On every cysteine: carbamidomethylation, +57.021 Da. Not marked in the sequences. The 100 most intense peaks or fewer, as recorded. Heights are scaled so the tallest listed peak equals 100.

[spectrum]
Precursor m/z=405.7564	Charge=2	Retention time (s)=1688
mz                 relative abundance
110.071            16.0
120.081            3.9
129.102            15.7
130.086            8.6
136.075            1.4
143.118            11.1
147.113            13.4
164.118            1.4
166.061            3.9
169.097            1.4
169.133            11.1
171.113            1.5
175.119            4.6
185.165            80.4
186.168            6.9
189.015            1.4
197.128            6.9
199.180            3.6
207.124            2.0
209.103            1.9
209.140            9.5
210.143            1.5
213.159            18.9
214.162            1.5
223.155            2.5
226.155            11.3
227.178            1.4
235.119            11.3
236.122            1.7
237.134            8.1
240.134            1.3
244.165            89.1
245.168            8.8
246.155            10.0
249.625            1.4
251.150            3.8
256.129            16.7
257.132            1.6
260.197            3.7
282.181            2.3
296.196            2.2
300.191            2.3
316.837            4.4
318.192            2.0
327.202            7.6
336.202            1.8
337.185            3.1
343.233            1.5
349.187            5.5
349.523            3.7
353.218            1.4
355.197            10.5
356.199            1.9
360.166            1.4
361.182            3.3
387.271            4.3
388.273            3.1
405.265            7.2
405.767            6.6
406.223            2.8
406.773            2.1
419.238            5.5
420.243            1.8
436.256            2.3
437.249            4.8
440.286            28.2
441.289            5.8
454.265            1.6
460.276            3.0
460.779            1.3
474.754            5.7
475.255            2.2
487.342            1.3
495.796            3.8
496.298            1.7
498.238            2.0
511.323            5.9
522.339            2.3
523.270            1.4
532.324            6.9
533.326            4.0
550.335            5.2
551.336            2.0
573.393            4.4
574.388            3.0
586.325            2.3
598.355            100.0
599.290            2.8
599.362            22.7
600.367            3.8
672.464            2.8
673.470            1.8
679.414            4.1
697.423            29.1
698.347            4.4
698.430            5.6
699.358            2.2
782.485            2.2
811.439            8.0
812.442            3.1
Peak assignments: 147.113 (y1 +K); 244.165 (y2 +P); 343.233 (y3 +V); 440.286 (y4 +P); 511.323 (y5 +A); 598.355 (y6 +S); 697.423 (y7 +V); 213.159 (b2 +IV); 300.191 (b3 +S); 129.102 (y1-H2O); 130.086 (y1-NH3); 226.155 (y2-H2O); 679.414 (y7-H2O); 282.181 (b3-H2O); 353.218 (b4-H2O); 185.165 (a2); 169.097 (AP internal); 169.133 (PV-CO internal); 197.128 (PV internal); 256.129 (SAP internal); 355.197 (VSAP internal); 186.168 (a2 M+1); 214.162 (b2 M+1); 245.168 (y2 M+1); 257.132 (SAP internal M+1); 356.199 (VSAP internal M+1); 441.289 (y4 M+1); 599.362 (y6 M+1); 600.367 (y6 M+2); 698.430 (y7 M+1)
Peptide candidates:
1. IVSAPVPK (0.99)
Mods: none; Calculated monoisotopic mass: 809.5011 Da; Error: -3.5 ppm; Intensity explained: 66%; Backbone bonds with an ion: 7 of 7; Protein: Small ribosomal subunit protein uS5 (RPS2, P15880); Taxon: Homo sapiens; Residues whose order the peaks leave open: none

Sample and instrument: The sample analysed here came from Homo sapiens. Tandem mass spectra were obtained by HCD.